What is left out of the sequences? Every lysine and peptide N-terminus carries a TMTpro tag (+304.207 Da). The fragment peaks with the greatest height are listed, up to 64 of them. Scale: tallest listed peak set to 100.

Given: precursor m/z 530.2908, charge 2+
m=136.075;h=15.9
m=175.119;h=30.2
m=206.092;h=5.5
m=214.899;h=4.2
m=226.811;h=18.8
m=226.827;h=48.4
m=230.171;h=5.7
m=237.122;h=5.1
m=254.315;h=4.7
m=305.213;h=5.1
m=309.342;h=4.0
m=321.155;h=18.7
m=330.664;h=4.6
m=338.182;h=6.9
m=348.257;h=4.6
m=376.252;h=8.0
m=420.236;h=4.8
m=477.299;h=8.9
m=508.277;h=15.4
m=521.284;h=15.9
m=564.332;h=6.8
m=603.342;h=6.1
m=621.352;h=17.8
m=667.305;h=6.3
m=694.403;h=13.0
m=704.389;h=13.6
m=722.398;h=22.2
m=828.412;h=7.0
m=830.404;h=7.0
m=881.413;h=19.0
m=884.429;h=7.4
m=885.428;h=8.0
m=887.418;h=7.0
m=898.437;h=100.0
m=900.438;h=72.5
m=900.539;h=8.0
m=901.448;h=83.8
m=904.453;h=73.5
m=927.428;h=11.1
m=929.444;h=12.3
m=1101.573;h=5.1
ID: ATSGTYR, 0.99
Mods: only the fixed ones; Molecular formula: C39[13C]7H75N11[15N]2O15; Theoretical neutral mass: 1058.5681 Da; Mass error: -1.0 ppm; Backbone bonds with an ion: 6 of 6; Measured neutral mass: 1058.567 Da; Stretches of unproven order: none
Fragment annotation: 175.119 is y1 | 338.182 is y2 | 376.252 is b1 | 477.299 is b2 | 564.332 is b3 | 621.352 is b4 | 722.398 is b5 | 321.155 is y2-NH3 | 667.305 is y6-NH3 | 603.342 is b4-H2O | 704.389 is b5-H2O | 348.257 is a1 | 694.403 is a5 | 521.284 is p-H2O++ | 136.075 is imm(Y) | 305.213 is whole tag

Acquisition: Proteolysis: trypsin. These spectra were measured on Orbitrap Fusion Lumos.